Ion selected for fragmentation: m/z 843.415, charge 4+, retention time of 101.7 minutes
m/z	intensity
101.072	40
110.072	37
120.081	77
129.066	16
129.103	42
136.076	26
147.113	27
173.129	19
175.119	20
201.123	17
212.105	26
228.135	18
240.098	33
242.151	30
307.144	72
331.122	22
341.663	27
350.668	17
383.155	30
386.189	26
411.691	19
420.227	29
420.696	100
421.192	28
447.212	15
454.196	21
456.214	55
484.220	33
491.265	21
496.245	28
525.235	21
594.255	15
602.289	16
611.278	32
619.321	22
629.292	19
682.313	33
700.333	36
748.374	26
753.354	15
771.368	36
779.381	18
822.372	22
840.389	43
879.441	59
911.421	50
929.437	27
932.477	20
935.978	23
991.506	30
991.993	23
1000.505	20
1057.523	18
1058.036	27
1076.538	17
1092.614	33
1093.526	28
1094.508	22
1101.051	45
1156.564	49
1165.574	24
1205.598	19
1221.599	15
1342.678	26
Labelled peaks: 147.113 [y1]; 307.144 [y2]; 420.227 [y3]; 491.265 [y4]; 619.321 [y5]; 748.374 [y6]; 932.477 [y8]; 1205.598 [y10]; 1342.678 [y11]; 779.381 [y13++]; 879.441 [y15++]; 935.978 [y16++]; 1057.523 [y18++]; 1101.051 [y19++]; 1221.599 [y21++]; 629.292 [b6]; 700.333 [b7]; 771.368 [b8]; 929.437 [b10]; 129.103 [y1-H2O]; 602.289 [y5-NH3]; 991.506 [y17-NH3++]; 1156.564 [y20-NH3++]; 240.098 [b2-NH3]; 454.196 [b4-NH3]; 525.235 [b5-NH3]; 611.278 [b6-H2O]; 682.313 [b7-H2O]; 753.354 [b8-H2O]; 840.389 [b9-H2O]; 911.421 [b10-H2O]; 101.072 [a1]; 173.129 [internal LS-CO]; 201.123 [internal LS]; 228.135 [internal QV]; 242.151 [internal IQ]; 110.072 [imm(H)]
Best candidate: QQVDASAASAIQSDQLSLSQHLC[+57.0215]ALEQALC[+57.0215]K
Confidence: secure, 99%
Other contenders: none
Mods: carbamidomethylation on C23 and carbamidomethylation on C30 | Matched intensity: 58% | Cleavages seen: 18 of 30 | Organism: Homo sapiens | Precursor neutral mass: 3369.631 Da | Order taken from the database: Q1-S6, S9-A10, I11-Q12, D14-Q15, S17-L18, S19-Q20, L22-C23, A24-L25

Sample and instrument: Sample: Homo sapiens. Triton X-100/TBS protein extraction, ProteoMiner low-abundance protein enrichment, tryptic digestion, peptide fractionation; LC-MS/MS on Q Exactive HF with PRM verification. Sample conditions: material: kidney tissue; method: LC-MS/MS, Q Exactive HF. Proteolytic enzyme: trypsin. Precursors were fragmented using HCD.